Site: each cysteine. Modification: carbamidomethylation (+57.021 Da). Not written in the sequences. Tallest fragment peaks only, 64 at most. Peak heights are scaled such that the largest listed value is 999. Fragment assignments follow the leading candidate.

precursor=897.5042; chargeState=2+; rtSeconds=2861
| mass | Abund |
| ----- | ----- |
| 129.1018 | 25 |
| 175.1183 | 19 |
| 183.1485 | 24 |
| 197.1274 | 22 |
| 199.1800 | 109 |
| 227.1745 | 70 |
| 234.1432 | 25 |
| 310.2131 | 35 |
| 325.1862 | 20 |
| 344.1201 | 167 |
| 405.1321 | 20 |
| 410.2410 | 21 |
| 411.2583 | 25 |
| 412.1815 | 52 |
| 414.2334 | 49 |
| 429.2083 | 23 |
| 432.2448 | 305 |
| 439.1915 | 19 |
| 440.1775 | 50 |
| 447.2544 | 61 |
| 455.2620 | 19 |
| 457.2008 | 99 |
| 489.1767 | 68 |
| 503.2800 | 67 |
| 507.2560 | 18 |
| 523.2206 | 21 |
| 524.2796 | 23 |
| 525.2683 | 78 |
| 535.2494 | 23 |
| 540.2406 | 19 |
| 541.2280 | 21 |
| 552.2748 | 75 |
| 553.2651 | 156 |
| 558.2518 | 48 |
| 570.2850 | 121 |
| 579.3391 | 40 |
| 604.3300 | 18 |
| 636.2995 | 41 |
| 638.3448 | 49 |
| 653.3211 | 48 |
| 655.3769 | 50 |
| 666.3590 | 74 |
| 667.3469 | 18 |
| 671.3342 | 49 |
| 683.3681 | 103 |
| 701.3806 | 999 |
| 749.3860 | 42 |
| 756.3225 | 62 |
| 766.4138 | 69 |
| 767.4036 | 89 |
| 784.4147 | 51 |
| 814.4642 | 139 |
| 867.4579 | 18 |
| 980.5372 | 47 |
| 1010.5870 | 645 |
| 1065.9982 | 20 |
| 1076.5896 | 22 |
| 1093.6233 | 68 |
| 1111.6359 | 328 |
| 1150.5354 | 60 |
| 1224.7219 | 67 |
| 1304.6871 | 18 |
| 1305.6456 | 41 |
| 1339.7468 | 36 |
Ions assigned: y1-H2O = 129.1018; int PV = 197.1274; a2 = 199.1800; b2 = 227.1745; y2 = 234.1432; int PVI = 310.2131; int GGND = 344.1201; int ITPV = 411.2583; y4-H2O = 414.2334; y4 = 432.2448; b5 = 455.2620; y5 = 503.2800; b6-H2O = 552.2748; b6-NH3 = 553.2651; b6 = 570.2850; y6 = 604.3300; a7 = 655.3769; b7 = 683.3681; y7 = 701.3806; b8-H2O = 766.4138; b8 = 784.4147; y8 = 814.4642; b10 = 980.5372; y10 = 1010.5870; b11-NH3 = 1076.5896; b11 = 1093.6233; y11 = 1111.6359; y12 = 1224.7219; y13 = 1339.7468
What it could be: {"LLGGNDITPVIPTAPTSK": 0.99}
Modifications: none | Mass error: +0.2 ppm | Explained intensity: 74% | Cleavages seen: 11 of 17 | Organism: Homo sapiens | Measured neutral mass: 1792.994 Da | Stretches of unproven order: G3-N5, P9-V10, P15-T16, S17-K18

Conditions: Material from Homo sapiens was analysed. Tandem mass spectra were obtained by HCD.